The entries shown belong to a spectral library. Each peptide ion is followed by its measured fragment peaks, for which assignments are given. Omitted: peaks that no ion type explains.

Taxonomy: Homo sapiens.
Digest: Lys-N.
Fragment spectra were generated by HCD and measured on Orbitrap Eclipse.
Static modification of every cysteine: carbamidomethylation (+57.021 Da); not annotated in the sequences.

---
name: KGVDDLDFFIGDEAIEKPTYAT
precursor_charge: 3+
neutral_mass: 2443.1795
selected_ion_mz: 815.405
mass_to_charge: [120.066,120.081,136.075,173.056,173.092,191.102,302.097,552.263,628.333,680.365,743.359,809.405,890.422,922.477,1037.492,1150.581,1322.636]
intensity: [31,100,46,13,13,11,7,15,10,17,28,19,39,13,75,22,15]
label: ["y1","Imm-F","Imm-Y","internal GD","y2-H2O","y2","internal GDE","y5","b6","y6","b7","y7","b8","y8","b9","b10","b12"]
How sure: strong

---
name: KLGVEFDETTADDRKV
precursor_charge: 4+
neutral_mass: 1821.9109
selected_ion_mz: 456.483
mass_to_charge: [120.081,203.103,217.080,245.076,263.103,299.207,370.280,393.713,398.277,399.225,402.283,402.713,453.240,508.758,517.310,517.765,527.317,575.275,632.334,703.374,789.416,804.419,905.464]
intensity: [100,4,6,9,4,4,5,3,8,4,4,12,8,6,10,3,17,5,13,20,4,17,6]
label: ["Imm-F","internal TT","internal DE-CO","internal DE","internal FD","b3","a4","y7-H2O^2","b4","internal LGVE","y3","y7^2","y8^2","y9-H2O^2","y4","y9^2","b5","y10^2","y5","y6","b7","y7","y8"]
How sure: very strong

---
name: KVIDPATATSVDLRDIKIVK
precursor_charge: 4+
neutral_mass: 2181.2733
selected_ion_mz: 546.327
mass_to_charge: [129.102,130.085,145.097,147.113,173.092,185.166,213.161,228.170,246.182,277.170,341.254,354.207,359.267,438.270,456.282,492.828,541.816,542.074,550.342,553.331,599.879,624.367,643.394,693.918,707.407,720.428,725.419,729.436,729.939,770.958,779.962,806.483]
intensity: [98,13,12,25,13,8,9,10,22,8,13,11,12,9,90,53,8,8,8,28,18,41,50,100,16,10,15,26,36,14,61,9]
label: ["y1-H2O","y1-NH3","internal AT-CO","y1","internal AT","internal VI-CO","internal VI","b2","y2","b5^2","b3","b7-H2O^2","y3","b4-H2O","b4","y8^2","parent-H2O^4","parent-NH3^4","y9^2","b5","y10^2","b6","y11^2","y12^2","b7-H2O","y13-H2O^2","b7","y13^2","y13^2 iso1","y14-H2O^2","y14^2","y15-H2O^2"]
How sure: very strong